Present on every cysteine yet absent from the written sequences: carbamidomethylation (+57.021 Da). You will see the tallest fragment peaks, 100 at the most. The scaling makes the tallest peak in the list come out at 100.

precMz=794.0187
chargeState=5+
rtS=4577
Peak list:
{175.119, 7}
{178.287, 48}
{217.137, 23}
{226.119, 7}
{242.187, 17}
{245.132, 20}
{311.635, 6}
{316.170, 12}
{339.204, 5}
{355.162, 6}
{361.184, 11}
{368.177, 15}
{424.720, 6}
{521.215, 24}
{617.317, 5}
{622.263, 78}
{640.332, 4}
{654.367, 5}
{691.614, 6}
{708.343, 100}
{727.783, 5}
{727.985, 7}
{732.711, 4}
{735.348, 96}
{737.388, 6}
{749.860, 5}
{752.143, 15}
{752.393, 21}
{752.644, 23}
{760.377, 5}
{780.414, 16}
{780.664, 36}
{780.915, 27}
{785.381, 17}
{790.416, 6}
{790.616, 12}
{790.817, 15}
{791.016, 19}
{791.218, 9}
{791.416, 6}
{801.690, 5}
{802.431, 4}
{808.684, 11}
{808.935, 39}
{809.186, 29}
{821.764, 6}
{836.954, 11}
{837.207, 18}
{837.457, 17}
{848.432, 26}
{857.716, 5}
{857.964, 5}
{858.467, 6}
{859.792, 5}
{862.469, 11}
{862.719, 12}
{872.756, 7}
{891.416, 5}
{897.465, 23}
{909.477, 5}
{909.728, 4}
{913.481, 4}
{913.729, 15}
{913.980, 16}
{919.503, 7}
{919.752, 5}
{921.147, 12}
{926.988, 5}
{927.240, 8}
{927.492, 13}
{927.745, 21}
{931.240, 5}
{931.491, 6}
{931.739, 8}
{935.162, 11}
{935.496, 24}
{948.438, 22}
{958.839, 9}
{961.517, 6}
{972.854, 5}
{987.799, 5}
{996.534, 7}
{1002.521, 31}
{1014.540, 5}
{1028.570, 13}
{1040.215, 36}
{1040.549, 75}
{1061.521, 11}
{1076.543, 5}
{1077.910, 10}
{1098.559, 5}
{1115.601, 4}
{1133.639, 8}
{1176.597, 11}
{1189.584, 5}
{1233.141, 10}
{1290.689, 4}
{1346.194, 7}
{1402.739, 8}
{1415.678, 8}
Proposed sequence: MIAPQLPECILHELTERPHPFPLGIDLILTCGER, strong, 90%
PTMs: only the fixed ones | Elemental formula: C177H285N47O50S3 | Calculated mass: 3965.0366 Da | From protein: Alpha-D-ribose 1-methylphosphonate 5-triphosphate synthase subunit PhnH (phnH, P16686) | Taxon: Escherichia coli | Precursor neutral mass: 3965.057 Da | Residues the ladder does not order: M1-I2, P4-L6, P7-P20, F21-I25, G32-E33
Peak assignments: y1 = 175.119; a2 = 217.137; b2 = 245.132; y5(2+) = 311.635; b3 = 316.170; int. PQL = 339.204; y3 = 361.184; y6(2+) = 368.177; y7(2+) = 424.720; y4 = 521.215; y5 = 622.263; b6 = 654.367; y6 = 735.348; p-18(5+) = 790.416; p-17(5+) = 790.616; p-17(5+) M+1 = 790.817; p-17(5+) M+2 = 791.016; p-17(5+) M+3 = 791.218; y14(2+) = 802.431; y7 = 848.432; y8 = 961.517; b26(3+) = 1002.521; b27(3+) = 1040.215; b27(3+) M+1 = 1040.549; y9 = 1076.543; b28(3+) = 1077.910; b29(3+) = 1115.601

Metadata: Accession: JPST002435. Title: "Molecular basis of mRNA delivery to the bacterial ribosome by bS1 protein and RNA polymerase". Sample organism: Escherichia coli. Sample details: fraction: peptide SEC fraction 5. The digestion used trypsin. The instrument in this experiment was Orbitrap Fusion Lumos; ions were fragmented by HCD.